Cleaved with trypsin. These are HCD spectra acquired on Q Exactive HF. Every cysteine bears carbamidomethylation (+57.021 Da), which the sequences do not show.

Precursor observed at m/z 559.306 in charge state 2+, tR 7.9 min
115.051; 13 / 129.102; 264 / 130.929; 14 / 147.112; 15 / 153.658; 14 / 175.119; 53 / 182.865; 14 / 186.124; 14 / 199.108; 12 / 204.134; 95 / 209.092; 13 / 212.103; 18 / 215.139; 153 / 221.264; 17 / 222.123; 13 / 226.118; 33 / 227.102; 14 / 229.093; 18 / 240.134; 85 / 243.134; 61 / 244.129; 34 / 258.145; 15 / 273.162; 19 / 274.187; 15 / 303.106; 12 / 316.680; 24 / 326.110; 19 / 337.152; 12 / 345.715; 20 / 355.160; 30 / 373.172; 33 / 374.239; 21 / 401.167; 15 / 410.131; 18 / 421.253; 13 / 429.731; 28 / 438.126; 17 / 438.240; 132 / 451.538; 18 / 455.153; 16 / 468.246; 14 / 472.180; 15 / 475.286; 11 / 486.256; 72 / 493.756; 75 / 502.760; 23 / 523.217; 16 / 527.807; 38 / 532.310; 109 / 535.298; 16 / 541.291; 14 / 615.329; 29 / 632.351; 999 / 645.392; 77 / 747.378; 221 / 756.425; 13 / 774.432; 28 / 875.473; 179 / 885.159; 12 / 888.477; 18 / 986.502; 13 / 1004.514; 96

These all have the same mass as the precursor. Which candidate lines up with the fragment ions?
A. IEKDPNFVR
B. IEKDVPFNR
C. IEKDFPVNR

The answer is A.

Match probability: 0.99
Fragment ions:
ion	m/z
y5+	632.351
y6+	747.378
y7+	875.473
a2+	215.139
y7++	438.240
y8+	1004.514
int(EK-H2O)	240.134
y8-H2O++	493.756
b4+	486.256
b2+	243.134
y1+	175.119
int(KD)	244.129
int(EKD)	373.172
int(EKD-H2O)	355.160
y5-NH3+	615.329
y7-NH3++	429.731
y5++	316.680
y8++	502.760
int(PN)	212.103
y4+	535.298
y2+	274.187
int(EK)	258.145
b4-H2O+	468.246
y3+	421.253
y8-H2O+	986.502